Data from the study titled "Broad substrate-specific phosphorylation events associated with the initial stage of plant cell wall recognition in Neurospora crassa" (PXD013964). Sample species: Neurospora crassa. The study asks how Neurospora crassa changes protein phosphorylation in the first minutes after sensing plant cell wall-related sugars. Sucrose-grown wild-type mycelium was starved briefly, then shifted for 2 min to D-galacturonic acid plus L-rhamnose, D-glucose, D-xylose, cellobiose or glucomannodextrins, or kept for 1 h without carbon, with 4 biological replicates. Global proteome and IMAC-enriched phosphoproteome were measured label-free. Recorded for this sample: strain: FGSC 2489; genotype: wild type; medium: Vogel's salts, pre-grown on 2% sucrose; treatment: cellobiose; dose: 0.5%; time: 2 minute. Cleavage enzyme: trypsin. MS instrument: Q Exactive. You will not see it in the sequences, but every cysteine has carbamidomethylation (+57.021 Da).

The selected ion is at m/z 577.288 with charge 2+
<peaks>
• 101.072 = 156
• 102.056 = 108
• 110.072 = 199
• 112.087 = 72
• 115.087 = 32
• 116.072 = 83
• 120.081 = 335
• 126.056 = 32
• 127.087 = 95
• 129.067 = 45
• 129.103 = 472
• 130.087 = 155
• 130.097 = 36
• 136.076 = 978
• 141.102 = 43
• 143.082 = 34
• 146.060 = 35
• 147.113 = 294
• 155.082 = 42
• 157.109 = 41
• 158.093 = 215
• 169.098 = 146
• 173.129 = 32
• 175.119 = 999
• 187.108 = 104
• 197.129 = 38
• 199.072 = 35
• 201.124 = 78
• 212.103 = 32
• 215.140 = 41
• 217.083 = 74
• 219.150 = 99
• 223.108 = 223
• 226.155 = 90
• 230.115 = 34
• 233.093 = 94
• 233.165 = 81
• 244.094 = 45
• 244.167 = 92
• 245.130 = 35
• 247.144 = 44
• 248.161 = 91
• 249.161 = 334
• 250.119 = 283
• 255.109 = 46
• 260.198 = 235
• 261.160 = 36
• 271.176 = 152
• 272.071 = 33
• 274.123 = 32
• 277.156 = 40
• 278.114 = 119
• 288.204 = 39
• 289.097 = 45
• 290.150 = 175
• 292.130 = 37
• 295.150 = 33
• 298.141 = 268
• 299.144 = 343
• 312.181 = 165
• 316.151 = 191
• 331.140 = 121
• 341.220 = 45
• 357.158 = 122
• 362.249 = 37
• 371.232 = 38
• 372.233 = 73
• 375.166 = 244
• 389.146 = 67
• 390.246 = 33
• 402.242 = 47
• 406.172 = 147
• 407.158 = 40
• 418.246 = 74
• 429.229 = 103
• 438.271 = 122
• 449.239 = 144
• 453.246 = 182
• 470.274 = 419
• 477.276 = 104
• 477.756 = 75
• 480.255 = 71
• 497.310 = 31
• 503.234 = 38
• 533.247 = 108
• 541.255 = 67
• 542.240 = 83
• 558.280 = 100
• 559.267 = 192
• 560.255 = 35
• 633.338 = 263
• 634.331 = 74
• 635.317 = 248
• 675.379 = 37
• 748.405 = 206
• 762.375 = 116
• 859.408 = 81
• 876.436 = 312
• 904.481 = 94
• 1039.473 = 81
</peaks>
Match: NYQIWHHR
Confidence: 99%
Modified residues: none | Chemical formula: C53H72N18O12 | Backbone bonds with an ion: 6 of 7 | Precursor neutral mass: 1152.561 Da | Residues whose order the peaks leave open: N1-Y2
Ions assigned: 101.07 -> Imm-Q, 110.07 -> Imm-H, 112.09 -> Imm-R-NH3, 136.08 -> Imm-Y, 157.11 -> y1-H2O, 158.09 -> y1-NH3, 175.12 -> y1, 250.12 -> a2, 278.11 -> b2, 295.15 -> y2-NH3, 312.18 -> y2, 389.15 -> b3-NH3, 406.17 -> b3, 449.24 -> y3, 635.32 -> y4, 748.41 -> y5